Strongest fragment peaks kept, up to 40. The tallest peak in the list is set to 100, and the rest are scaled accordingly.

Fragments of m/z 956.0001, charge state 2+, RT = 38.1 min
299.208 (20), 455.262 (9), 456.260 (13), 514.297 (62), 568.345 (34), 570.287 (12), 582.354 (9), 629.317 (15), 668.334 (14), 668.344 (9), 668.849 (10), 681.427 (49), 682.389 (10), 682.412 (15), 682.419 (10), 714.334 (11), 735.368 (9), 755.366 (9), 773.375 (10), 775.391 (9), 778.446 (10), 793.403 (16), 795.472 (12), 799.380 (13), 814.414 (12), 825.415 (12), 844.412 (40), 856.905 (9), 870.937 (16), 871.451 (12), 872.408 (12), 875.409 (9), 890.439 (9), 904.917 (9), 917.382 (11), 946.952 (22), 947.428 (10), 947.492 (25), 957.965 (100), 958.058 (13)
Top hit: VAGVQIINSGQAGSDPEIR (almost certain)
Modified residues: none; Chemical formula: C80H135N25O29; Explained intensity: 41%; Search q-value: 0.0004; Precursor neutral mass: 1909.986 Da
Assigned peaks: 514.297: y4+, 681.427: b7+, 844.412: y8+, 568.345: b6+, 947.492: precursor-NH3++, 870.937: y17++, 629.317: y5+, 795.472: b8+, 773.375: y7+, 778.446: b8-NH3+, 455.262: b5+, 755.366: y7-H2O+

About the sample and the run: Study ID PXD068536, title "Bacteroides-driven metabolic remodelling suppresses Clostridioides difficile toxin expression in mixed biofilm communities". Sample organism: Phocaeicola dorei CL02T00C15. The study asks how Bacteroides species change Clostridioides difficile toxin expression in mixed biofilms. Proteomics compares Phocaeicola (Bacteroides) dorei biofilms grown alone with biofilms co-cultured with C. difficile, three biological replicates each. Sample conditions: strain: CL02T00C15; medium: SAB+ broth. Protease for the digest: trypsin. Spectra from timsTOF Pro.